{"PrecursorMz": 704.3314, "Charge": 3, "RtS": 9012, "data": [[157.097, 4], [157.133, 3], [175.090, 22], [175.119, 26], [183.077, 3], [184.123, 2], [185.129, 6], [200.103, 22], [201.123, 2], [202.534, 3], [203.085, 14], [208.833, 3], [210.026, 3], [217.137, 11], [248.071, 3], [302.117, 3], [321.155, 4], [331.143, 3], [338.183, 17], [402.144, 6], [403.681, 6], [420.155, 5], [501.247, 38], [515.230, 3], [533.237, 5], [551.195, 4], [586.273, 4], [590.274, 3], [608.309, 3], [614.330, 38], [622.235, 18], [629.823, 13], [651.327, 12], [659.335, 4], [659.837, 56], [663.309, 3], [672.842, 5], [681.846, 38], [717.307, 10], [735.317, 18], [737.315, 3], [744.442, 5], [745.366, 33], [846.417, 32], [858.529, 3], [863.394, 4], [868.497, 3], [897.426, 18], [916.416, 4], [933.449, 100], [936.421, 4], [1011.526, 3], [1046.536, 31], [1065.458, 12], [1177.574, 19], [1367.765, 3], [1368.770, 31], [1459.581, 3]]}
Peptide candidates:
1. AMSC[Carbamidomethyl]TAIAQMLSTMLYYR (confident)
Modified residues: carbamidomethylation on C4
Mass error: +0.2 ppm
Cleavages seen: 13 of 17
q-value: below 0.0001
Taxon: Nematostella vectensis
Peak assignments: 175.12 -> y1 +R, 338.18 -> y2 +Y, 501.25 -> y3 +Y, 614.33 -> y4 +L, 745.37 -> y5 +M, 846.42 -> y6 +T, 933.45 -> y7 +S, 1046.54 -> y8 +L, 1177.57 -> y9 +M, 203.09 -> b2 +AM, 551.20 -> b5 +SC[Carbamidomethyl]T, 622.24 -> b6 +A, 735.32 -> b7 +I, 1065.46 -> b10 +AQM, 321.16 -> y2-NH3, 717.31 -> b7-H2O, 175.09 -> a2, 157.13 -> int(AI-CO), 185.13 -> int(AI), 200.10 -> int(AQ), 201.12 -> int(LS), 248.07 -> int(SC[Carbamidomethyl]), 331.14 -> int(AQM), 420.16 -> int(SC[Carbamidomethyl]TA)

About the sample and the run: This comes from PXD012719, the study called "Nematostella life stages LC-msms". Sample: Nematostella vectensis. Cleavage enzyme: trypsin. Mass spectrometer: Q Exactive. Fragmentation method: HCD.